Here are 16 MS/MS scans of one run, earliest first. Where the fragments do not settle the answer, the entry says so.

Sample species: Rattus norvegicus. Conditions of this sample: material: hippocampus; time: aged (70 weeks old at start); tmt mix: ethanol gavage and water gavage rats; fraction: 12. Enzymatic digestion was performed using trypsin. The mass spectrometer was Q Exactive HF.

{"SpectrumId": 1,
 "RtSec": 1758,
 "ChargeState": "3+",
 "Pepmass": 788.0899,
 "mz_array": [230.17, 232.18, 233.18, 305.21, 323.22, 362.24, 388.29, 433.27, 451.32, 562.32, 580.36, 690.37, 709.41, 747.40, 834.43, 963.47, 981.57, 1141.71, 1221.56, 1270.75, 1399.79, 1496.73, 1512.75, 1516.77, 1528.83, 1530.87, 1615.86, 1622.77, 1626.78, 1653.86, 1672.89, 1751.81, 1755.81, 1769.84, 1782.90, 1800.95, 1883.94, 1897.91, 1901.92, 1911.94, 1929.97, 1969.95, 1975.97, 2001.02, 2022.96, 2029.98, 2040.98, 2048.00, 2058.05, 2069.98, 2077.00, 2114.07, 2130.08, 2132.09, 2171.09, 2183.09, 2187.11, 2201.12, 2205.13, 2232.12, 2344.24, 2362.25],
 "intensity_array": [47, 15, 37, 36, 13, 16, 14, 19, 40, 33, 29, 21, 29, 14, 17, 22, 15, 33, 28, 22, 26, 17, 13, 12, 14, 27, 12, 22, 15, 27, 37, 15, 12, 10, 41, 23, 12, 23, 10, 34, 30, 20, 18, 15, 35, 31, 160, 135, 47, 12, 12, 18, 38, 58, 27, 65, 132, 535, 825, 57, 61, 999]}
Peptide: [+304.2071]-GAEQGSEEEK[+304.2071]EEK[+304.2071]
Probability correct: 0.90
Precursor error: -0.1 ppm
Fragment assignments: 451.32 y(1); 580.36 y(2); 709.41 y(3); 1141.71 y(4); 1270.75 y(5); 1399.79 y(6); 1528.83 y(7); 1615.86 y(8); 1672.89 y(9); 1800.95 y(10); 2001.02 y(12); 362.24 b(1); 433.27 b(2); 562.32 b(3); 690.37 b(4); 747.40 b(5); 834.43 b(6); 963.47 b(7); 1221.56 b(9); 1653.86 b(10); 1782.90 b(11); 1911.94 b(12); 1883.94 a(12); 2362.25 parent; 305.21 whole tag

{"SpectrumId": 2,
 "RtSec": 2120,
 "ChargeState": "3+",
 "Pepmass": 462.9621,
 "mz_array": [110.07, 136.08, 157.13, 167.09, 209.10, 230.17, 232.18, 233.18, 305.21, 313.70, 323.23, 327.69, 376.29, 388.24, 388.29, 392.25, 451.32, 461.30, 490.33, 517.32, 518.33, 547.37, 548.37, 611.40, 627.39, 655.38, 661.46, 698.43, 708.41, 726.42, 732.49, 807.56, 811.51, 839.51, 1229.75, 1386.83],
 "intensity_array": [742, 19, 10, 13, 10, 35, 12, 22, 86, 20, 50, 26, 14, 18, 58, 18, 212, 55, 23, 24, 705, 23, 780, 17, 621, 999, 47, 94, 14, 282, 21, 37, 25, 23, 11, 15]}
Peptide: [+304.2071]-VGGHALPK[+304.2071]
Probability correct: 0.80
Next best: [+304.2071]-VGGHAIPK[+304.2071] 0.15
The sequence fits with Ile and with Leu.
Fragment assignments (best match): 451.32 y(1); 548.37 y(2); 661.46 y(3); 732.49 y(4); 461.30 b(2); 518.33 b(3); 655.38 b(4); 726.42 b(5); 839.51 b(6); 708.41 b(5)-H2O; 376.29 a(1); 490.33 a(3); 627.39 a(4); 698.43 a(5); 811.51 a(6); 209.10 internal HA; 110.07 immonium H; 305.21 whole tag

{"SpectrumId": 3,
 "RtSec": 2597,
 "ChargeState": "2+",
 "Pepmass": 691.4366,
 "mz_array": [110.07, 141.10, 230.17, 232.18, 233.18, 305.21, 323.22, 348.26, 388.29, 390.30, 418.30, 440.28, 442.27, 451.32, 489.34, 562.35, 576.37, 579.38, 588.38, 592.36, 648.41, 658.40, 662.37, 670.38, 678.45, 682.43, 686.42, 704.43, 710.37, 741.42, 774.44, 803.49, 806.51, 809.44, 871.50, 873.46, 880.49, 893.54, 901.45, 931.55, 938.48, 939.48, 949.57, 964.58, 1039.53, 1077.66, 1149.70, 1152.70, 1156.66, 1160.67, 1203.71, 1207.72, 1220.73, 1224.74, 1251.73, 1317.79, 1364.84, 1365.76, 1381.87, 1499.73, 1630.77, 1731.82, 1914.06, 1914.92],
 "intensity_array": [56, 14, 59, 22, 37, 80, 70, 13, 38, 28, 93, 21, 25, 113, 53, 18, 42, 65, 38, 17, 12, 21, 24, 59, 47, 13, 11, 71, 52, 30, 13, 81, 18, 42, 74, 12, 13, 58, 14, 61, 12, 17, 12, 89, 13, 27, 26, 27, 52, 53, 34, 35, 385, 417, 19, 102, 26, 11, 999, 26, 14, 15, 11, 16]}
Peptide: [+304.2071]-LASQVQK[+304.2071]
Probability correct: 0.99
Precursor error: +0.0 ppm
Fragment assignments: 451.32 y(1); 579.38 y(2); 678.45 y(3); 806.51 y(4); 893.54 y(5); 964.58 y(6); 418.30 b(1); 489.34 b(2); 576.37 b(3); 704.43 b(4); 803.49 b(5); 931.55 b(6); 562.35 y(2)-NH3; 686.42 b(4)-H2O; 390.30 a(1); 682.43 parent-H2O^2; 1381.87 parent; 305.21 whole tag

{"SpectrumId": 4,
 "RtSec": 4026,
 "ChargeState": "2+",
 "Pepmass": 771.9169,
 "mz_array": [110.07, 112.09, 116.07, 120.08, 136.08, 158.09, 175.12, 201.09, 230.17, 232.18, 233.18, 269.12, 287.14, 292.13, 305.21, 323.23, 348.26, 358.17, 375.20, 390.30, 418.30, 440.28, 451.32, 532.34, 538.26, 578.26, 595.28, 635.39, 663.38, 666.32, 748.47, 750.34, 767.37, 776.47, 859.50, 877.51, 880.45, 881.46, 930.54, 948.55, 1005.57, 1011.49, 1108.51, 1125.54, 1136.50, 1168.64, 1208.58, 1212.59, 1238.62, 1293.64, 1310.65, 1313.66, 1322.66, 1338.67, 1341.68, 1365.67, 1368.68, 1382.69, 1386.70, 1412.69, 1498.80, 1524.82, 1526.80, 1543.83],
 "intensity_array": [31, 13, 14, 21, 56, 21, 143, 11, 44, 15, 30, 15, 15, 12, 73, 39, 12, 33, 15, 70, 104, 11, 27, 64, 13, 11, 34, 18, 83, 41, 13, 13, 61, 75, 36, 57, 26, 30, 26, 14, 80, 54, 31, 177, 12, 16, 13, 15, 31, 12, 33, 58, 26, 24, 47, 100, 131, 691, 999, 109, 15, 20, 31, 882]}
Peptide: [+304.2071]-INMLTAGYAER
Probability correct: 0.99
Precursor error: -0.3 ppm
Fragment assignments: 175.12 y(1); 375.20 y(3); 538.26 y(4); 595.28 y(5); 666.32 y(6); 767.37 y(7); 880.45 y(8); 1011.49 y(9); 1125.54 y(10); 418.30 b(1); 532.34 b(2); 663.38 b(3); 776.47 b(4); 877.51 b(5); 948.55 b(6); 1005.57 b(7); 1168.64 b(8); 158.09 y(1)-NH3; 287.14 y(2)-NH3; 358.17 y(3)-NH3; 578.26 y(5)-NH3; 750.34 y(7)-NH3; 1108.51 y(10)-NH3; 859.50 b(5)-H2O; 930.54 b(6)-H2O; 390.30 a(1); 635.39 a(3); 748.47 a(4); 292.13 internal AGY; 112.09 immonium R-NH3; 136.08 immonium Y; 305.21 whole tag

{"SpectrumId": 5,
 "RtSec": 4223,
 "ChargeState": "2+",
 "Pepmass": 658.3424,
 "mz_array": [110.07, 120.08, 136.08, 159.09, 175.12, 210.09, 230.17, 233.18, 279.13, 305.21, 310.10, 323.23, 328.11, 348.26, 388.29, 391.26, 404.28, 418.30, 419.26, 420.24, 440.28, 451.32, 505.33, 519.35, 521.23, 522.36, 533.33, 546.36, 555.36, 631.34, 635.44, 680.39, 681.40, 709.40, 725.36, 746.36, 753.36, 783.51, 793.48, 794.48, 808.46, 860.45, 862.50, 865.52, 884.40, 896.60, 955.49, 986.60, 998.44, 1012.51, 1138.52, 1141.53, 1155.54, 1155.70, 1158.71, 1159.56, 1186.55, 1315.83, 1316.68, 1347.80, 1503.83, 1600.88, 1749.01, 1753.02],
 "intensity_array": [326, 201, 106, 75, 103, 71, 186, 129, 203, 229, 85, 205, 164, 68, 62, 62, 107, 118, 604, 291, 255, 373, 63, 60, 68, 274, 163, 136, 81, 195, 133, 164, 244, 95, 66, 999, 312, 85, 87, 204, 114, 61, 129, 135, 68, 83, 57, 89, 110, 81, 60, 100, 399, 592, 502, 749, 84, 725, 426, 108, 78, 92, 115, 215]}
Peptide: [+304.2071]-TLFEC[+57.0215]WR
Probability correct: 0.90
Precursor error: -1.0 ppm
Fragment assignments: 175.12 y(1); 521.23 y(3); 519.35 b(2); 955.49 b(5); 120.08 immonium F; 159.09 immonium W; 305.21 whole tag

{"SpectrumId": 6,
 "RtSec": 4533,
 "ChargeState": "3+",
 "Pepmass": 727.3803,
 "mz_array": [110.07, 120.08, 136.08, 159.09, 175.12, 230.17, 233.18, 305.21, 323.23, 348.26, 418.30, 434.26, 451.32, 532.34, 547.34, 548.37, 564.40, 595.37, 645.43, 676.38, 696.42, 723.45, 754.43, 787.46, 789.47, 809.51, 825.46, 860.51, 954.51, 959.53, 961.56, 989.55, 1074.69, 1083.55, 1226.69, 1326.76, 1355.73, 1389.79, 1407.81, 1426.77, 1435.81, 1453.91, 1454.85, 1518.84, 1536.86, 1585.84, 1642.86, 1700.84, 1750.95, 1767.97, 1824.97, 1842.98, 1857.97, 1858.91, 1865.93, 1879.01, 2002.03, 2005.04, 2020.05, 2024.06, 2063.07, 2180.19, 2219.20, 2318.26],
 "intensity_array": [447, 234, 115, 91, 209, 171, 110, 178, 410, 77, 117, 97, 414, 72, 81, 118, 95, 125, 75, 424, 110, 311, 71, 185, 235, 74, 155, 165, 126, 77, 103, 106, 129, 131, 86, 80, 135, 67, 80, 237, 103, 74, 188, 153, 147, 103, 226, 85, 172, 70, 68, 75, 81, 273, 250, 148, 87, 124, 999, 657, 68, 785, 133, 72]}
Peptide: [+304.2071]-EIEIAEQEM[+15.9949]PALM[+15.9949]ALR
Probability correct: 0.90
Precursor error: +0.1 ppm
Fragment assignments: 175.12 y(1); 787.46 y(7); 434.26 b(1); 547.34 b(2); 676.38 b(3); 789.47 b(4); 860.51 b(5); 989.55 b(6); 723.45 y(7)-CH4SO; 305.21 whole tag

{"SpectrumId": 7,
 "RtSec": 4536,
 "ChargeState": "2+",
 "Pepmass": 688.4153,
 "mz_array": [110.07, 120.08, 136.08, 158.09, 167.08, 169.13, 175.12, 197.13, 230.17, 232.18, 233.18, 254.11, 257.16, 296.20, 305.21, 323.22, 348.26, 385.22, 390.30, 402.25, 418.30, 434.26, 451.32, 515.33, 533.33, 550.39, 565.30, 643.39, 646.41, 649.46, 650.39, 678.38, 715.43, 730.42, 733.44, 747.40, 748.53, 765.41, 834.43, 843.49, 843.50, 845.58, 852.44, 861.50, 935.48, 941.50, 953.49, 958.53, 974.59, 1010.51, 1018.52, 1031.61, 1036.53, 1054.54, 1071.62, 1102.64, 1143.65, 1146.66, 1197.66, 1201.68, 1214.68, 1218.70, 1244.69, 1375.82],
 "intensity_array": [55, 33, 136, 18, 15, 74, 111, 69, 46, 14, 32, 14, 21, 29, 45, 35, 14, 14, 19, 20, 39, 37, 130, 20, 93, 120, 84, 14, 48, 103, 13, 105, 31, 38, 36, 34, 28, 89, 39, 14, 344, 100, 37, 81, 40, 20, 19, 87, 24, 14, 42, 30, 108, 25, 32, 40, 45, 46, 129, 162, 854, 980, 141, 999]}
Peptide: [+304.2071]-LDLSQLGAVR
Probability correct: 0.99
Precursor error: +0.4 ppm
Fragment assignments: 175.12 y(1); 402.25 y(4); 515.33 y(5); 643.39 y(6); 730.42 y(7); 843.50 y(8); 958.53 y(9); 418.30 b(1); 533.33 b(2); 646.41 b(3); 733.44 b(4); 861.50 b(5); 974.59 b(6); 1031.61 b(7); 1102.64 b(8); 158.09 y(1)-NH3; 257.16 y(2)-NH3; 385.22 y(4)-NH3; 941.50 y(9)-NH3; 715.43 b(4)-H2O; 843.49 b(5)-H2O; 390.30 a(1); 1375.82 parent; 305.21 whole tag

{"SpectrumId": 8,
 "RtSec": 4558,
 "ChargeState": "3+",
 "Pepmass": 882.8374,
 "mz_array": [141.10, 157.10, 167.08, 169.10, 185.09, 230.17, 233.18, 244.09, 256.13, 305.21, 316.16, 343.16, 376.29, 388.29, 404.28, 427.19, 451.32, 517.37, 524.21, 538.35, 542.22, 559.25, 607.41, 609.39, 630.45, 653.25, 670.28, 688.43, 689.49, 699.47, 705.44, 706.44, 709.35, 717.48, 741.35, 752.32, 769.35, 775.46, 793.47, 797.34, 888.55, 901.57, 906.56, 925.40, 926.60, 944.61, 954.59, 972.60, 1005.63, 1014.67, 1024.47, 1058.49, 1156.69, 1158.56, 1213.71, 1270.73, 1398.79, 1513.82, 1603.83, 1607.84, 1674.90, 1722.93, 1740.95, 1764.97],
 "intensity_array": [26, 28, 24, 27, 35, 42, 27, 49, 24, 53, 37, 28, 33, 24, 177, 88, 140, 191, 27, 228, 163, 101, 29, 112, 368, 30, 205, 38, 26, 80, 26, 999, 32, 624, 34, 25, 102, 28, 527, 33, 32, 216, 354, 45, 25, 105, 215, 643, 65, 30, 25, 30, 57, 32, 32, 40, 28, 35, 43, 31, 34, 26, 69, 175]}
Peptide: [+304.2071]-VLLSPSAPSGGQDQVLSPASK[+304.2071]
Probability correct: 0.99
Precursor error: +0.7 ppm
Fragment assignments: 451.32 y(1); 538.35 y(2); 609.39 y(3); 706.44 y(4); 793.47 y(5); 906.56 y(6); 1005.63 y(7); 1674.90 y(14); 404.28 b(1); 517.37 b(2); 630.45 b(3); 717.48 b(4); 901.57 b(6); 972.60 b(7); 1156.69 b(9); 1213.71 b(10); 1270.73 b(11); 1398.79 b(12); 1513.82 b(13); 1740.95 b(15); 688.43 y(4)-H2O; 775.46 y(5)-H2O; 888.55 y(6)-H2O; 699.47 b(4)-H2O; 954.59 b(7)-H2O; 1722.93 b(15)-H2O; 376.29 a(1); 689.49 a(4); 944.61 a(7); 141.10 internal AP-CO; 157.10 internal SP-CO; 167.08 internal SP-H2O; 169.10 internal AP; 185.09 internal SP; 244.09 internal QD; 256.13 internal PSA; 343.16 internal DQV; 427.19 internal PSGGQ; 542.22 internal PSGGQD; 305.21 whole tag

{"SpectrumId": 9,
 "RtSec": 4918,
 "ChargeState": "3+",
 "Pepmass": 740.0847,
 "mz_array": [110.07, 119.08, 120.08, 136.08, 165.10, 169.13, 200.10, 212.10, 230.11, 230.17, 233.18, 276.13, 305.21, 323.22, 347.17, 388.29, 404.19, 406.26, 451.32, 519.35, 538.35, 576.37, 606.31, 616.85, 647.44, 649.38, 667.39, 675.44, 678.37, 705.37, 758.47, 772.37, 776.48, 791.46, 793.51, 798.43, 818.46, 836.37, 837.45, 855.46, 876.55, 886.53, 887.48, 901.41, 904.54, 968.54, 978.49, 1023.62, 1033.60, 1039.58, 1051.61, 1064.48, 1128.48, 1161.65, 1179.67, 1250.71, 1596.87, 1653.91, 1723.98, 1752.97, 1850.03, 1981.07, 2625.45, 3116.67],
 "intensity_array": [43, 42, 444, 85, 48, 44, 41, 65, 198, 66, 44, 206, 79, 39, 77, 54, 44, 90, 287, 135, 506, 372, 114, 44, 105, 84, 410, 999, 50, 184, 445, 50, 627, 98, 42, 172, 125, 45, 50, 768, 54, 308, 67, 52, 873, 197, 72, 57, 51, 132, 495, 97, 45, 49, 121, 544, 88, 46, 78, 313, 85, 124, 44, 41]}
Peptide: [+304.2071]-TLGVTQFQALGMESK[+304.2071]
Probability correct: 0.99
Precursor error: -0.1 ppm
Fragment assignments: 451.32 y(1); 538.35 y(2); 667.39 y(3); 798.43 y(4); 855.46 y(5); 968.54 y(6); 1039.58 y(7); 406.26 b(1); 519.35 b(2); 576.37 b(3); 675.44 b(4); 776.48 b(5); 904.54 b(6); 1051.61 b(7); 1179.67 b(8); 1250.71 b(9); 649.38 y(3)-H2O; 837.45 y(5)-H2O; 758.47 b(5)-H2O; 886.53 b(6)-H2O; 1033.60 b(7)-H2O; 1161.65 b(8)-H2O; 647.44 a(4); 876.55 a(6); 1023.62 a(7); 200.10 internal QA; 212.10 internal TQ-H2O; 230.11 internal TQ; 276.13 internal QF; 347.17 internal FQA; 404.19 internal QFQ; 120.08 immonium F; 305.21 whole tag

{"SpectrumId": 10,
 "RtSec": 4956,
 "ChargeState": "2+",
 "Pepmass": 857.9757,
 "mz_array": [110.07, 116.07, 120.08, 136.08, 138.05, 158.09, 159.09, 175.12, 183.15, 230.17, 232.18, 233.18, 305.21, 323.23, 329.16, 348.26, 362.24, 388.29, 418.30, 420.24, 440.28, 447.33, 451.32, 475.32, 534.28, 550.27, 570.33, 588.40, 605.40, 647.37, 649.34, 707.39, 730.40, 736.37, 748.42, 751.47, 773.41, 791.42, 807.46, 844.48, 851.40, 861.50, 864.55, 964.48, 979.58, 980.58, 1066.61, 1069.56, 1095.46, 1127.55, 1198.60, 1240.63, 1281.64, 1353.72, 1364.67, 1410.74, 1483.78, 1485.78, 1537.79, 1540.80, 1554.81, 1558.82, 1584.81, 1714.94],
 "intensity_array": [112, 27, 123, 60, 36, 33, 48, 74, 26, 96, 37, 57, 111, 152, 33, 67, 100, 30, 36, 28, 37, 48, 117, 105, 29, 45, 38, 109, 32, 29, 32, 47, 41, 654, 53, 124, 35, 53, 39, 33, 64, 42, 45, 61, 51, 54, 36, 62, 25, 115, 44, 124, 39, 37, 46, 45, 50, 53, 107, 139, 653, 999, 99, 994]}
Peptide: [+304.2071]-GILYIDSVGFNGR
Probability correct: 0.99
Precursor error: -0.4 ppm
Fragment assignments: 175.12 y(1); 550.27 y(5); 649.34 y(6); 736.37 y(7); 851.40 y(8); 964.48 y(9); 1127.55 y(10); 1240.63 y(11); 1353.72 y(12); 362.24 b(1); 475.32 b(2); 588.40 b(3); 751.47 b(4); 864.55 b(5); 979.58 b(6); 1066.61 b(7); 158.09 y(1)-NH3; 329.16 y(3)-NH3; 447.33 a(2); 1714.94 parent; 120.08 immonium F; 136.08 immonium Y; 305.21 whole tag; 980.58 b(6)+i

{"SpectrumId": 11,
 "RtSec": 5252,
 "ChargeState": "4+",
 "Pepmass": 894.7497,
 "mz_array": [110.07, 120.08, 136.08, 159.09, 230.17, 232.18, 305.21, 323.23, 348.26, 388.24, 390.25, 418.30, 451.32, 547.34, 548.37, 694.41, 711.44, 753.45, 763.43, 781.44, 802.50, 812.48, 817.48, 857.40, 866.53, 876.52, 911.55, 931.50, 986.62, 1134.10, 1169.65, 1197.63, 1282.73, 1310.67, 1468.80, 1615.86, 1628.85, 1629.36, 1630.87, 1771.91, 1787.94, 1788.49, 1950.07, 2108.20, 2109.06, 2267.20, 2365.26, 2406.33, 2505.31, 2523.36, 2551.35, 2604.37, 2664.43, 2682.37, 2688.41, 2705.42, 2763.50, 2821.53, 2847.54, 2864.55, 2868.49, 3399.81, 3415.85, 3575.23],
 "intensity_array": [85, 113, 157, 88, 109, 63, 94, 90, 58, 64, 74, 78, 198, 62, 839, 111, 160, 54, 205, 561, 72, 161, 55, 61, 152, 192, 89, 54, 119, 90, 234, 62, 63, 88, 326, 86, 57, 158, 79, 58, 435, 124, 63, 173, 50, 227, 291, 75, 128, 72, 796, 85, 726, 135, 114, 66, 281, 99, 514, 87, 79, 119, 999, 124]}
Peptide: [+304.2071]-GK[+304.2071]MEDIADFPVRPSDVWIVTYPK[+304.2071]
Probability correct: 0.90
Precursor error: +0.5 ppm
Fragment assignments: 451.32 y(1); 548.37 y(2); 711.44 y(3); 812.48 y(4); 911.55 y(5); 2108.20 y(15); 1169.65 b(5); 1282.73 b(6); 1468.80 b(8); 1615.86 b(9); 2267.20 b(15); 1134.10 b(15)^2; 694.41 y(3)-NH3; 1950.07 b(12)-H2O; 2847.54 b(20)-H2O; 1788.49 parent^2; 120.08 immonium F; 136.08 immonium Y; 159.09 immonium W; 305.21 whole tag

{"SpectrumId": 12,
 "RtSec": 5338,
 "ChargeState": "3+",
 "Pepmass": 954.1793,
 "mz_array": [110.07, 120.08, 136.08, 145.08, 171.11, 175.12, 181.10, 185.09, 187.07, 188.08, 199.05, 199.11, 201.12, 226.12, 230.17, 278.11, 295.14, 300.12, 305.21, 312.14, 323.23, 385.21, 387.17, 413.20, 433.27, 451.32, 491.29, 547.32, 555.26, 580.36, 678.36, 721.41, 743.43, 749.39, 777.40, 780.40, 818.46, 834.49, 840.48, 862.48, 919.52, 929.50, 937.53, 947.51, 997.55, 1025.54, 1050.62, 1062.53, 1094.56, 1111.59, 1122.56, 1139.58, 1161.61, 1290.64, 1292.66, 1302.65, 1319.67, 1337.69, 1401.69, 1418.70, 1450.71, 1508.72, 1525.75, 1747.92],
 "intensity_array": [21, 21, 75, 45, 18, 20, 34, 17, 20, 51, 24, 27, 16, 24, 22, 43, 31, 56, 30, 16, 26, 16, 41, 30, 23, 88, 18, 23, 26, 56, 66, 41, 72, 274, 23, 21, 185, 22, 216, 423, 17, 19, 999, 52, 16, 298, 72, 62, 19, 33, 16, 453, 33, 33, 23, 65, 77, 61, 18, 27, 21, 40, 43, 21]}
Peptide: [+304.2071]-QNMAIYNPTMGVSVLPPYEK[+304.2071]
Probability correct: 0.99
Precursor error: +0.0 ppm
Fragment assignments: 451.32 y(1); 580.36 y(2); 743.43 y(3); 840.48 y(4); 937.53 y(5); 1050.62 y(6); 433.27 b(1); 547.32 b(2); 678.36 b(3); 749.39 b(4); 862.48 b(5); 1025.54 b(6); 1139.58 b(7); 1337.69 b(9); 1525.75 b(11); 919.52 y(5)-H2O; 1122.56 b(7)-NH3; 1319.67 b(9)-H2O; 1450.71 b(10)-H2O; 1508.72 b(11)-NH3; 834.49 a(5); 997.55 a(6); 1111.59 a(7); 171.11 internal PT-CO; 181.10 internal PT-H2O; 199.11 internal PT; 278.11 internal YN; 387.17 internal PTMG; 136.08 immonium Y; 305.21 whole tag

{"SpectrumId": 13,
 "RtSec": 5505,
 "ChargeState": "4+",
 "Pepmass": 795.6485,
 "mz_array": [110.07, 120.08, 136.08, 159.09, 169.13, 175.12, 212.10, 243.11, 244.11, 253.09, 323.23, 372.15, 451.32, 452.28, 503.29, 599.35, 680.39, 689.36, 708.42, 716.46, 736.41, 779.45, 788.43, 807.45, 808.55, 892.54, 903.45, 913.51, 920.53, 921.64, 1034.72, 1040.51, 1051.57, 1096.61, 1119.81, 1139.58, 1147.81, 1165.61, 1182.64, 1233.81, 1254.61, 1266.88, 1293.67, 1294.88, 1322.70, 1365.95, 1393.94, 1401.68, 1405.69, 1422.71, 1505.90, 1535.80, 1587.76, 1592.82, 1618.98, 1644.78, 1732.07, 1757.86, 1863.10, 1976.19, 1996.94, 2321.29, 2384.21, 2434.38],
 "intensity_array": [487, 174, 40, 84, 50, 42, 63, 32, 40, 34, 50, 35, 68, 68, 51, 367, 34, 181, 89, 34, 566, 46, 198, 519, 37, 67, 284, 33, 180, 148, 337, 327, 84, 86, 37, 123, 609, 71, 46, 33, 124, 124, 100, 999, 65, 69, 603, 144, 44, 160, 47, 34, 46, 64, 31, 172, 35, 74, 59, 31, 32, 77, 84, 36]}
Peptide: [+304.2071]-FFHAIMNQEIGWFDVHDVGELNTR
Probability correct: 0.99
Precursor error: +0.9 ppm
Fragment assignments: 175.12 y(1); 503.29 y(4); 689.36 y(6); 788.43 y(7); 903.45 y(8); 1040.51 y(9); 1139.58 y(10); 1254.61 y(11); 1401.68 y(12); 1587.76 y(13); 1644.78 y(14); 1757.86 y(15); 452.28 b(1); 599.35 b(2); 736.41 b(3); 807.45 b(4); 920.53 b(5); 1051.57 b(6); 1165.61 b(7); 1293.67 b(8); 1422.71 b(9); 1535.80 b(10); 1592.82 b(11); 1996.94 y(17)-H2O; 1405.69 b(9)-NH3; 708.42 a(3); 779.45 a(4); 892.54 a(5); 243.11 internal NQ; 244.11 internal GW; 253.09 internal HD; 372.15 internal NQE; 110.07 immonium H; 120.08 immonium F; 159.09 immonium W

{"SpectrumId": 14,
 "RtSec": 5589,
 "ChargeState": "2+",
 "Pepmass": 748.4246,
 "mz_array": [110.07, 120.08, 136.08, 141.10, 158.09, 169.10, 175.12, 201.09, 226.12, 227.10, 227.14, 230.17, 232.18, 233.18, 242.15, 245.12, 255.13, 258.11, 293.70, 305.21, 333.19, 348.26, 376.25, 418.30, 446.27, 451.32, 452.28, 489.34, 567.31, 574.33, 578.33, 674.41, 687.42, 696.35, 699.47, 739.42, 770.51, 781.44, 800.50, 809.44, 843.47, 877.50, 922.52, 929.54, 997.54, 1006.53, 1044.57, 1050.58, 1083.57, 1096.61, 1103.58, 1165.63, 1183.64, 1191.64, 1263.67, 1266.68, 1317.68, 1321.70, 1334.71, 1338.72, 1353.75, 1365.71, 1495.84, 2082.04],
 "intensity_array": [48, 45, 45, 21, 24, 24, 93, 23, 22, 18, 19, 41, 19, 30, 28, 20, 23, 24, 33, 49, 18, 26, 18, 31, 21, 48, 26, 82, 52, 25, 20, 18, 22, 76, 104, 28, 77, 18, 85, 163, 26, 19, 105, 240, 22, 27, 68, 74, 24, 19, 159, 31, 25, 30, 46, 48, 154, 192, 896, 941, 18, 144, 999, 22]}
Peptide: [+304.2071]-FDELLQLASR
Probability correct: 0.99
Precursor error: -1.4 ppm
Fragment assignments: 175.12 y(1); 333.19 y(3); 446.27 y(4); 574.33 y(5); 687.42 y(6); 800.50 y(7); 929.54 y(8); 1044.57 y(9); 452.28 b(1); 567.31 b(2); 696.35 b(3); 809.44 b(4); 922.52 b(5); 1050.58 b(6); 158.09 y(1)-NH3; 245.12 y(2)-NH3; 781.44 a(4); 739.42 parent-H2O^2; 1495.84 parent; 120.08 immonium F; 305.21 whole tag

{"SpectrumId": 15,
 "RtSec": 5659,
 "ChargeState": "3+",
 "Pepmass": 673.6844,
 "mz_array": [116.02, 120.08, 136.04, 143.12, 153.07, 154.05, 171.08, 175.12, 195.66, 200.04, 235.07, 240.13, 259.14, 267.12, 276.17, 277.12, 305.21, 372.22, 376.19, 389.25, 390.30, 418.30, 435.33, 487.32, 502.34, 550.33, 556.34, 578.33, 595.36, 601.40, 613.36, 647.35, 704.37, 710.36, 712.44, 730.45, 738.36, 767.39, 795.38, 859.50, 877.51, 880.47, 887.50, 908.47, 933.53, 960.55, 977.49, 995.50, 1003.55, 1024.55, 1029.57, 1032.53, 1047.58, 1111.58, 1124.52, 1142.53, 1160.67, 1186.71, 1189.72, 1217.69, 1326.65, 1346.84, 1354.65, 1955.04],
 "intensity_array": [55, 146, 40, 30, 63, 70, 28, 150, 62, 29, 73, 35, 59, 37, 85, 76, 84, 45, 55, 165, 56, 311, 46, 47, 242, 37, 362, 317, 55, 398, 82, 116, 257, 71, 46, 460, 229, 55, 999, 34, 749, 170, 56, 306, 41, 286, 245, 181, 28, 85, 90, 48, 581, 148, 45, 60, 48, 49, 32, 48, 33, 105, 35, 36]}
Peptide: [+304.2071]-LC[+57.0215]C[+57.0215]GLSM[+15.9949]FEVILTR
Probability correct: 0.99
Precursor error: -0.5 ppm
Fragment assignments: 175.12 y(1); 276.17 y(2); 389.25 y(3); 502.34 y(4); 601.40 y(5); 730.45 y(6); 877.51 y(7); 1024.55 y(8); 1111.58 y(9); 418.30 b(1); 578.33 b(2); 738.36 b(3); 795.38 b(4); 908.47 b(5); 995.50 b(6); 1142.53 b(7); 259.14 y(2)-NH3; 372.22 y(3)-NH3; 712.44 y(6)-H2O; 859.50 y(7)-H2O; 960.55 y(8)-CH4SO; 1047.58 y(9)-CH4SO; 1160.67 y(10)-CH4SO; 1217.69 y(11)-CH4SO; 977.49 b(6)-H2O; 1124.52 b(7)-H2O; 1354.65 b(9)-CH4SO; 390.30 a(1); 550.33 a(2); 710.36 a(3); 767.39 a(4); 880.47 a(5); 235.07 internal SM[+15.9949]; 277.12 internal FE; 376.19 internal FEV; 120.08 immonium F; 305.21 whole tag

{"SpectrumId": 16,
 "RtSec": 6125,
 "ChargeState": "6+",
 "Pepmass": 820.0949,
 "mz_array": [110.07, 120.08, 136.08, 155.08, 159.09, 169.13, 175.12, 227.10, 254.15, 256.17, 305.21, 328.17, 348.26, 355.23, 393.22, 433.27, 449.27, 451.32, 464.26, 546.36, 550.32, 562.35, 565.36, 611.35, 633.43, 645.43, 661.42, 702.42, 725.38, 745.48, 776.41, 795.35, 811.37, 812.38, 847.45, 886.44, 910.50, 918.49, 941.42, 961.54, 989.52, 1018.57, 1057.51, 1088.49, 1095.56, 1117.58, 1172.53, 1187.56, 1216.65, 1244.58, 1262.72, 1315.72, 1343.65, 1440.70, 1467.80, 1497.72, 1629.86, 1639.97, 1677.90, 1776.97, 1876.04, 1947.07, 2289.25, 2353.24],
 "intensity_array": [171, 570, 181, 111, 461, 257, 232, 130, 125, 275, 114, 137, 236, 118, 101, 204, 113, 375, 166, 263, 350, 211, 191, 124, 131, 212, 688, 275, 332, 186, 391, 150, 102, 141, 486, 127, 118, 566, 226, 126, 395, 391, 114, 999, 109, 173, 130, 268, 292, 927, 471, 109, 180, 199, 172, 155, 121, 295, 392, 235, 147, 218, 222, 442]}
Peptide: [+304.2071]-GSTPEAAAQVVQWVSFADSDIVPPASTWVFPTLGIM[+15.9949]HHNK[+304.2071]
Probability correct: 0.90
Precursor error: -0.9 ppm
Fragment assignments: 451.32 y(1); 565.36 y(2); 702.42 y(3); 1467.80 y(10); 2353.24 y(18); 449.27 b(2); 550.32 b(3); 776.41 b(5); 847.45 b(6); 918.49 b(7); 989.52 b(8); 1117.58 b(9); 1216.65 b(10); 1315.72 b(11); 1629.86 b(13); 2289.25 y(18)-CH4SO; 110.07 immonium H; 120.08 immonium F; 159.09 immonium W; 305.21 whole tag